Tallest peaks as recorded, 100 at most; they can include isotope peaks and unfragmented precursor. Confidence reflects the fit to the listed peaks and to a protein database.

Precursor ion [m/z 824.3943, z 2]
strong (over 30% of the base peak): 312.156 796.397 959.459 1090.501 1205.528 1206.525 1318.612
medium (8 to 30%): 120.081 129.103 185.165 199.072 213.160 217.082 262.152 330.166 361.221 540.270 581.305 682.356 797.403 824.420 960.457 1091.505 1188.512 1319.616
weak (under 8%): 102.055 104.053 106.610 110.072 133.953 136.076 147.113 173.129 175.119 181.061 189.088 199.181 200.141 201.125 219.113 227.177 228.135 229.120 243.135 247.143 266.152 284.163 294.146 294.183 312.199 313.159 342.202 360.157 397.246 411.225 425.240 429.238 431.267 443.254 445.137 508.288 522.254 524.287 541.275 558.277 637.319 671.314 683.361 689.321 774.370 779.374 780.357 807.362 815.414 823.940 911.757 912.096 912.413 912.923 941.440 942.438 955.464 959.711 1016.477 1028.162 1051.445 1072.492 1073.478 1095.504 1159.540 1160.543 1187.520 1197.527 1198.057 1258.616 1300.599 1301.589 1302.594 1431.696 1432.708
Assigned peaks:
102.055 → a1
104.053 → imm M
136.076 → imm Y
173.129 → internal-SI-CO
175.119 → y1
189.088 → a2
199.072 → b2-H2O
199.181 → internal-IL-CO
201.125 → internal-SI
217.082 → b2
227.177 → internal-IL
229.120 → internal-LD
262.152 → y2
312.156 → b3-H2O
313.159 → b3-H2O isotope
330.166 → b3
342.202 → internal-ILD
360.157 → internal-LDM
361.221 → y3
425.240 → b4-H2O
429.238 → internal-SILD
443.254 → b4
524.287 → y4
540.270 → b5-H2O
541.275 → b5-H2O isotope
558.277 → b5
581.305 → y5
671.314 → b6-H2O
682.356 → y6
683.361 → y6 isotope
689.321 → b6
779.374 → y7-NH3
796.397 → y7
797.403 → y7 isotope
942.438 → y8-NH3
959.459 → y8
960.457 → y8 isotope
1072.492 → y9-H2O
1073.478 → y9-NH3
1090.501 → y9
1091.505 → y9 isotope
1187.520 → y10-H2O
1188.512 → y10-NH3
1205.528 → y10
1206.525 → y10 isotope
1300.599 → y11-H2O
1318.612 → y11
1319.616 → y11 isotope
1431.696 → y12
1432.708 → y12 isotope
Best candidate: ESILDMYNTGYVSR (99%)
Modifications: none
Formula: C71H110N18O25S
Monoisotopic mass: 1646.7610 Da
Precursor mass error: +7.9 ppm
Share of listed intensity explained: 79%
Cleavages seen: 12 of 13
Source protein: Putative transricptional regulator (MMP1100, Q6LY91)
Location: 55-68
Measured neutral mass: 1646.774 Da
Residues the ladder does not order: E1-S2

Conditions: The study covers Nitratidesulfovibrio vulgaris str. Hildenborough and Methanococcus maripaludis S2. Conditions of this sample: treatment: monoculture; material: whole cells; medium: CCMA medium, anaerobic, 37 °C; time: stationary phase. Proteolysis: trypsin. Mass spectrometer Orbitrap Exploris 480, fragmentation HCD.